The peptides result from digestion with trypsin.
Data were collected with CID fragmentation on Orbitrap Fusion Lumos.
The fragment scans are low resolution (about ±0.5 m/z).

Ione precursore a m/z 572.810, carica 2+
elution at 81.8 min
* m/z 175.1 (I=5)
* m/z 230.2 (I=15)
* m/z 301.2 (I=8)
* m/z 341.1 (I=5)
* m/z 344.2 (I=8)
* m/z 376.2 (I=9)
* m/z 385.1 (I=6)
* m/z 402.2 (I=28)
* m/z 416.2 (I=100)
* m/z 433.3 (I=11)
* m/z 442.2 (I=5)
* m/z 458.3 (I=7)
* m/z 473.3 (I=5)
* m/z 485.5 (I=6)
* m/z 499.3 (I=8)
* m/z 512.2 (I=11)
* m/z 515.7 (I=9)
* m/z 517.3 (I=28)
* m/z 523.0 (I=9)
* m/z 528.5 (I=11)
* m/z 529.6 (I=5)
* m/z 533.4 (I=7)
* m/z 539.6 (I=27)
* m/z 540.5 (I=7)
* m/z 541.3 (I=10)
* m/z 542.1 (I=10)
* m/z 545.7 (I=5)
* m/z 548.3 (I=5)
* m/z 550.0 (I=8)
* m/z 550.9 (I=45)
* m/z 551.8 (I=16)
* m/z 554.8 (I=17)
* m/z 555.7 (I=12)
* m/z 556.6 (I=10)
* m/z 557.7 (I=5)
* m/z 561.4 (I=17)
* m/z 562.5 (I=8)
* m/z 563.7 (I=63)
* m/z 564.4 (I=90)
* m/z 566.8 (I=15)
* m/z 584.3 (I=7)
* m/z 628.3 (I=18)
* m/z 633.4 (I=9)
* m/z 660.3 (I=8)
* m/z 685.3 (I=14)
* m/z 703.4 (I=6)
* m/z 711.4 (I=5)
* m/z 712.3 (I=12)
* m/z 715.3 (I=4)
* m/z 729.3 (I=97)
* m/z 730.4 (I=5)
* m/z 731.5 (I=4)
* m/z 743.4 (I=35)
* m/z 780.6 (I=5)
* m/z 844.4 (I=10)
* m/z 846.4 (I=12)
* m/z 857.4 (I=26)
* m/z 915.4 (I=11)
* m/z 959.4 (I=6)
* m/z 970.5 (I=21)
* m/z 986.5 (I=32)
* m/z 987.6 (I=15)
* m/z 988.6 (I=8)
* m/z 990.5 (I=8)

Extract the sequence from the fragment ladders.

Precursor at m/z 572.810 and 2+, hence neutral mass 1143.605 Da.

With water plus a proton (19.018) as the starting point, the y ladder from the C-terminus reads:
y1 175.1: +156.1 = R
y3 402.2: +227.1 = perhaps A + R, or L/I + N, or Q + V (order unknown)
y5 628.3: +226.1 = perhaps E + P, or L/I + L/I (order unknown)
y6 729.3: +101.0 = T
y7 844.4: +115.1 = D
The whole peptide (MH+) lies 300.2 above the last y ion, matching A with the terminal +229.16

b ions in order from the N-terminus, measured from a proton (1.007):
b1 301.2: +300.2 = A with the terminal +229.16
b2 416.2: +115.0 = D
b3 517.3: +101.1 = T
b5 743.4: +226.1 = perhaps E + P, or L/I + L/I (order unknown)
b6 857.4: +114.0 = N
b7 970.5: +113.1 = L/I
End of the b ladder to MH+ - H2O: 156.1 = R

What the steps support is [+229.1629]-ADT<gap 226.1>NLR; they leave the rest open. Leu and Ile weigh the same, so both are written L.

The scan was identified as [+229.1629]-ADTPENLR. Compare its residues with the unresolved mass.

PE accounts for the 226.1 gap (calc. 226.095).
Whole peptide: calculated 1143.609 Da, measured 1143.605.

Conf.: 99%
Peak identities: 175.1 y1, 402.2 y3, 628.3 y5, 729.3 y6, 844.4 y7, 301.2 b1, 416.2 b2, 517.3 b3, 743.4 b5, 857.4 b6, 970.5 b7, 385.1 y3-NH3, 711.4 y6-H2O, 712.3 y6-NH3, 499.3 b3-H2O, 715.3 a5, 563.7 precursor-H2O^2, 730.4 y6 M+1